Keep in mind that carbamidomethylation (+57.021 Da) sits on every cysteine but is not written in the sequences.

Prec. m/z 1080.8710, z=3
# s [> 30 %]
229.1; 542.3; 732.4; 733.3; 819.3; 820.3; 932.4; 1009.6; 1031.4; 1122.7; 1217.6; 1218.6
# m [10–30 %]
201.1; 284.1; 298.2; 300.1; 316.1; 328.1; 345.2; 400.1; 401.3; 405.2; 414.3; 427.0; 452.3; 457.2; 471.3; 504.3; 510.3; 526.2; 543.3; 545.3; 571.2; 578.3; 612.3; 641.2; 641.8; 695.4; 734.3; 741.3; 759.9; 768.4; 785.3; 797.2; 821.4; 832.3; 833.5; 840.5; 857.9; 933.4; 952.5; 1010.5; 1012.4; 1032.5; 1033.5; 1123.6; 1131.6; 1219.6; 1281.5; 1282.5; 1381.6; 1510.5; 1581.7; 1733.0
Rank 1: VSDGPDVVFHDLVEATENVSVVISPMVEEK (high, 90%)
Molecular formula: C142H226N34O50S
Precursor mass error: +0.1 ppm
Intensity explained: 38%
Bonds covered: 9 of 29
Source protein: Photosystem II oxygen evolving complex protein PsbP (Tery_0164, Q11A16)
Residues: 50-79
Neutral mass: 3239.591 Da
Assignments:
405.2 → y3
504.3 → y4
732.4 → y6
819.3 → y7
932.4 → y8
1031.4 → y9
1217.6 → y11
571.2 → b6
1281.5 → b12
641.8 → b12^2+
1012.4 → b19^2+
284.1 → b3-H2O
832.3 → b16-H2O^2+
741.3 → a8
820.3 → y7 M+1
933.4 → y8 M+1
1032.5 → y9 M+1
1282.5 → b12 M+1

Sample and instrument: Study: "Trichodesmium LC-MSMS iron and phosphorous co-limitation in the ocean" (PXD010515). The origin of the sample is Trichodesmium erythraeum IMS101. Conditions of this sample: strain: IMS101. Digestion: trypsin. The experiment used Orbitrap Fusion as its mass spectrometer. Low-resolution MS/MS; allow 0.5 m/z on fragment masses.